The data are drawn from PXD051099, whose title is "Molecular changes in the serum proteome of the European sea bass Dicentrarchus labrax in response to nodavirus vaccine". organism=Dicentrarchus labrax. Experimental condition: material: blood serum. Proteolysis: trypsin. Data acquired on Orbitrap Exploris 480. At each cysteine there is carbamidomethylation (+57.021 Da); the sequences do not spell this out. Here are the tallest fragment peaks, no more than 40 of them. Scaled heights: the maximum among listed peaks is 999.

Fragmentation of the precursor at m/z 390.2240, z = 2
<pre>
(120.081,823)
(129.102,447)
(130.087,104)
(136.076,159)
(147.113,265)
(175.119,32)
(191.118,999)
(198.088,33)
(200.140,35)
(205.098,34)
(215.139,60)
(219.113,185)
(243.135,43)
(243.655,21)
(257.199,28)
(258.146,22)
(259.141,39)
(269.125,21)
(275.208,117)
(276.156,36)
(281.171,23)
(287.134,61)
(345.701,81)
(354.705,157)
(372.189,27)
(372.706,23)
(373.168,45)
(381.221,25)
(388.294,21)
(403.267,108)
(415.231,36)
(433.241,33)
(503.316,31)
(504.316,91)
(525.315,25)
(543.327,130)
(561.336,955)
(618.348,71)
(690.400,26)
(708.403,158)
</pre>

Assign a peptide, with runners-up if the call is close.
AFGTGAKK
Reliability: 99%

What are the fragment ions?
- 120.081: immonium F
- 129.102: y1-H2O
- 130.087: y1-NH3
- 147.113: y1
- 191.118: a2
- 200.140: internal-AK
- 205.098: internal-FG
- 219.113: b2
- 243.655: y5-H2O^2+
- 257.199: y2-H2O
- 275.208: y2
- 281.171: y6^2+
- 287.134: internal-GTGA
- 345.701: y7-H2O^2+
- 354.705: y7^2+
- 381.221: prec-H2O^2+
- 403.267: y4
- 504.316: y5
- 543.327: y6-H2O
- 561.336: y6
- 690.400: y7-H2O
- 708.403: y7

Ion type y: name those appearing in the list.
y1, y2, y4, y5, y6 and y7.

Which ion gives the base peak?
Identity of m/z 191.118: a2 - the first 2 residues (AF), charge 1+, minus CO.

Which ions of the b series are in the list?
b2.

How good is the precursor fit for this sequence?
Referenced to the computed m/z of 390.2241, the error is -0.4 ppm.